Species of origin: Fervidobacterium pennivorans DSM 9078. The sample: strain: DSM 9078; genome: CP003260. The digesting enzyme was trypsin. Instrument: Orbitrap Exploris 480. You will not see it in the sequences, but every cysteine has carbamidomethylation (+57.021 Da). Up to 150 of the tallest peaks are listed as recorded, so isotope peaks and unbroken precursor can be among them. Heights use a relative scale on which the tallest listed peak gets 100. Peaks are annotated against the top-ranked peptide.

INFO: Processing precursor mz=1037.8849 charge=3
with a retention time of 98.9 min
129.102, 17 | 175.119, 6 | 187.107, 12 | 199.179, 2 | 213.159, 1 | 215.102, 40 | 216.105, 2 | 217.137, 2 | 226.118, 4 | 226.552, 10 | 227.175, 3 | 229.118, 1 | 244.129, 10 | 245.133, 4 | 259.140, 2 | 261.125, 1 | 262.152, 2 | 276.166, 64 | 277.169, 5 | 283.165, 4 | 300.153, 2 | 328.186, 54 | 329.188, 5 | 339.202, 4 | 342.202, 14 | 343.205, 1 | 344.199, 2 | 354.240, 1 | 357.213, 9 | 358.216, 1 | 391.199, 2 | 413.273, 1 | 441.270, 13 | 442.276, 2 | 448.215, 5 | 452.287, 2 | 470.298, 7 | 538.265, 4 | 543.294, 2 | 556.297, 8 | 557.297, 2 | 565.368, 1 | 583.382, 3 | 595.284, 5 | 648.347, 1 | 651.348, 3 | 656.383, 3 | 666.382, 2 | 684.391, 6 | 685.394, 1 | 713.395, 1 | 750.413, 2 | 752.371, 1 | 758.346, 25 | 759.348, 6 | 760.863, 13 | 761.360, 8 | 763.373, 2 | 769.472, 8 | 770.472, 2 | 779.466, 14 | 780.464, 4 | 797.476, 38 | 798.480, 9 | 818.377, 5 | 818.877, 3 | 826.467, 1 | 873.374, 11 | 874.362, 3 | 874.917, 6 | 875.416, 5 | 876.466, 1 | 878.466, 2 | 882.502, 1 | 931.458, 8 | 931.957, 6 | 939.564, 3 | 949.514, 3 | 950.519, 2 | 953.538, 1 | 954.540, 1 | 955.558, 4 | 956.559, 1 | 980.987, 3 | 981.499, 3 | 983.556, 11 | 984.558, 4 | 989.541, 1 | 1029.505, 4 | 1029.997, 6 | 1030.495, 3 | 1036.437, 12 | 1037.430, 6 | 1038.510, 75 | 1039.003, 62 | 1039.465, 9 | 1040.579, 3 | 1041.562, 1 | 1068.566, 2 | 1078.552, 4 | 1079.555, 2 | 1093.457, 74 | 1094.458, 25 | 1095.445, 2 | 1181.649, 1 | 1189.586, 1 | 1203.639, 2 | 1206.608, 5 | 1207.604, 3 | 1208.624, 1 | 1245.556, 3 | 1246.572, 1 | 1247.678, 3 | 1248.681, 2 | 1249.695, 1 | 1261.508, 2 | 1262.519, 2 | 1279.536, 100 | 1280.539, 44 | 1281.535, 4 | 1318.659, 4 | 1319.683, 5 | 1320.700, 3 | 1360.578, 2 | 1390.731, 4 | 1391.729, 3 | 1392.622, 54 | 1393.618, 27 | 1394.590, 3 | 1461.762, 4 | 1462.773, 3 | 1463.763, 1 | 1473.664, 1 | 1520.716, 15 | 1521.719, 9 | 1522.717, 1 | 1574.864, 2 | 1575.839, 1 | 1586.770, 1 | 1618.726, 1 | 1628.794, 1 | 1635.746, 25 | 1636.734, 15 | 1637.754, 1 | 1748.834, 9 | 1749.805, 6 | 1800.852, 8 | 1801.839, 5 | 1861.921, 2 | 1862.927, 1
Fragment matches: {"175.119": "y1", "229.118": "b2", "261.125": "y4-NH3^2", "262.152": "y2", "300.153": "b3", "328.186": "b6^2", "391.199": "y3", "538.265": "y4", "595.284": "y10-NH3^2", "648.347": "b12^2", "651.348": "y5", "750.413": "y6", "878.466": "y7", "882.502": "b8", "949.514": "y8", "950.519": "y8+i", "953.538": "b9", "954.540": "b9+i", "1068.566": "b10", "1078.552": "y9", "1079.555": "y9+i", "1181.649": "b11", "1189.586": "y10-NH3", "1206.608": "y10", "1207.604": "y10+i", "1319.683": "y11", "1390.731": "y12", "1391.729": "y12+i", "1461.762": "y13", "1462.773": "y13+i", "1574.864": "y14"}
Peptide: IDAINKNIADINNQLAALQEAQVIFESR
How sure: 90%
Calculated mass: 3110.6360 Da
Explained intensity: 10%
Organism: Fervidobacterium pennivorans
Order not shown by the fragments: I1-D2, I4-K6, N7-I8, N13-Q14